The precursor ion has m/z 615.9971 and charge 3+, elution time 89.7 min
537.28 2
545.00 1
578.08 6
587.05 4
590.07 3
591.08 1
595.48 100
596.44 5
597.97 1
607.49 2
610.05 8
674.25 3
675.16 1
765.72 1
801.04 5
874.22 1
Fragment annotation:
mz,ion
610.05,p-H2O(3+)
801.04,b13(2+)
674.25,y6
675.16,y6 M+1
Best hit: [TMT6plex]-IISEGNETVEDIAAR, 60%; else anything else, 40%
Observed mass: 1844.969 Da

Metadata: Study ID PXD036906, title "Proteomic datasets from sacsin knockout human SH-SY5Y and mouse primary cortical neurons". The biological material was derived from Mus musculus. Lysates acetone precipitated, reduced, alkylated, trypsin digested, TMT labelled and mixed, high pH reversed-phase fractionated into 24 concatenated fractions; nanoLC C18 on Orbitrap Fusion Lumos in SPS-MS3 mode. Peptides were generated by digestion with trypsin. For these spectra the fragmentation method was CID. Fragment m/z values are accurate only to about 0.5.